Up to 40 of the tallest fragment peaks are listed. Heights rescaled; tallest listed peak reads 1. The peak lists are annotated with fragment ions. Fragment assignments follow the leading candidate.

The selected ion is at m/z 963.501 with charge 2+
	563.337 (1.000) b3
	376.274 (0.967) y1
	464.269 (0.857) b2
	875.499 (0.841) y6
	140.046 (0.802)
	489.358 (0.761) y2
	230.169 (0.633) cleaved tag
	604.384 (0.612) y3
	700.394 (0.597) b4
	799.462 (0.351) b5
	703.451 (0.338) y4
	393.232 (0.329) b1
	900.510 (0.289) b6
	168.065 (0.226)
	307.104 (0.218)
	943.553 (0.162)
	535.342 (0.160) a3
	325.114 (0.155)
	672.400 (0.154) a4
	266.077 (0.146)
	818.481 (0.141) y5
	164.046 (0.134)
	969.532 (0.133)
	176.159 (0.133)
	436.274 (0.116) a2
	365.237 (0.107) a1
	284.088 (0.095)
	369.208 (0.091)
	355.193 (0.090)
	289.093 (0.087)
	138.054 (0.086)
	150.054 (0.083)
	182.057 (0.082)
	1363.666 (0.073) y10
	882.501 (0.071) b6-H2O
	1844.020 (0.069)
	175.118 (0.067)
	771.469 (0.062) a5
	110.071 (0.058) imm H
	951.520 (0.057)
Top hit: [TMT6plex]-YAVHVTC[Trioxidation]GDVDIK[TMT6plex]
Conf.: 0.90
Alternative assignments: none in contention
Molecular formula: C78[13C]8H138N18[15N]2O27S
Protein: Calponin-homology (CH) domain-containing protein (NEMVEDRAFT_v1g239614, A7RNL3)
Location: 1072-1084
Organism: Nematostella vectensis
Precursor neutral mass: 1924.987 Da
Order not fixed by the main ion series: none

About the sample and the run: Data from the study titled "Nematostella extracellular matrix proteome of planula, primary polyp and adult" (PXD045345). Sample organism: Nematostella vectensis. Conditions of this sample: material: decellularized mesoglea (extracellular matrix). The enzyme used for digestion was trypsin. Run on Q Exactive.